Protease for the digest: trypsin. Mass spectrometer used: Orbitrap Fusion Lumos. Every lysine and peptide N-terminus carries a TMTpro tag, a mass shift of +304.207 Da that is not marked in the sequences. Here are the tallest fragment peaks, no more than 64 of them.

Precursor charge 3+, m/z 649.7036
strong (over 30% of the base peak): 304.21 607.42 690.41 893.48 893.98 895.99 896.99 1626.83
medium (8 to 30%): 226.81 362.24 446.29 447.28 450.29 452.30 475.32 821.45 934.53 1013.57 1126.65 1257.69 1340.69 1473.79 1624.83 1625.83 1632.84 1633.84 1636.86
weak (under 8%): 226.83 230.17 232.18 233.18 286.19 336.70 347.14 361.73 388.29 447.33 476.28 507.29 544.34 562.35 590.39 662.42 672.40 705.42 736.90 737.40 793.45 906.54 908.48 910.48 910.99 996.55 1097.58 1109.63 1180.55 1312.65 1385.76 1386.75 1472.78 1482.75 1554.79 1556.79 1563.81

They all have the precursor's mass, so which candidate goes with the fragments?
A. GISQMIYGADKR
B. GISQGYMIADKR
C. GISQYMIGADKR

Option A: GISQMIYGADKR. Totals of matched b and y ions: 17 for A, 14 for B and 14 for C.

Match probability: 99%
Ions assigned:
y2 2+ 304.21
int SQM 347.14
y3 2+ 361.73
b1 362.24
a2 447.33
b2 475.32
y6 2+ 507.29
b3-H2O 544.34
b3 562.35
y2-NH3 590.39
y2 607.42
a4 662.42
b4-H2O 672.40
b4 690.41
y3-NH3 705.42
y10 2+ 736.90
y10 2+ 13C 737.40
a5 793.45
b5 821.45
a6 906.54
b6 934.53
y6-NH3 996.55
y6 1013.57
y7-NH3 1109.63
y7 1126.65
y8 1257.69
b10 1340.69
y9 1385.76
y9 13C 1386.75
y10 1472.78
y10 13C 1473.79